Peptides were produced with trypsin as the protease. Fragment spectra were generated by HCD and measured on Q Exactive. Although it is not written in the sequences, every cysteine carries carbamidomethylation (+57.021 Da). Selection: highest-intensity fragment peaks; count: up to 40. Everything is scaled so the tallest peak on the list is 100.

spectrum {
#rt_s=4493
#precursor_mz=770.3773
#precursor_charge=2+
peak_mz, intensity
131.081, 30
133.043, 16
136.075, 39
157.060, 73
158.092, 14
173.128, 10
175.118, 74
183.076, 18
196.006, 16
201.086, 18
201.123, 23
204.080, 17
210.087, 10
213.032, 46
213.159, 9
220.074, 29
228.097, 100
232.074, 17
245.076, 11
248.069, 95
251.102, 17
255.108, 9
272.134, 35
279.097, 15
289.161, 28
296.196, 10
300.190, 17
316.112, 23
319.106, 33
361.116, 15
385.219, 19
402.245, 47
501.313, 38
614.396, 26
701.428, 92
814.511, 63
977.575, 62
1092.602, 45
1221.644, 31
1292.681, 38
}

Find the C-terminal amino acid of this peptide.
Arginine (R).

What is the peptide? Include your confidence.
SCAEDYLSLVLNR
Match confidence: near certain, 99%

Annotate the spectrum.
175.12 [y1], 289.16 [y2], 402.25 [y3], 501.31 [y4], 614.40 [y5], 701.43 [y6], 814.51 [y7], 977.58 [y8], 1092.60 [y9], 1221.64 [y10], 1292.68 [y11], 248.07 [b2], 319.11 [b3], 158.09 [y1-NH3], 272.13 [y2-NH3], 385.22 [y3-NH3], 220.07 [a2], 173.13 [LS-CO internal], 183.08 [AE-H2O internal], 201.09 [AE internal], 201.12 [LS internal], 204.08 [CA-CO internal], 213.16 [LV internal], 232.07 [CA internal], 245.08 [ED internal], 251.10 [DY-CO internal], 279.10 [DY internal], 300.19 [SLV internal], 316.11 [AED internal], 361.12 [CAE internal], 133.04 [C(cam) immonium], 136.08 [Y immonium]

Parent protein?
Albumin (ALB, A0A6I9IHM8), residues 470 to 482.

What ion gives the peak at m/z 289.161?
m/z 289.161 = y2; the last 2 residues (NR), charge 1+.

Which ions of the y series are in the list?
y1, y2, y3, y4, y5, y6, y7, y8, y9, y10 and y11.

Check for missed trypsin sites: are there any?
Count: 0.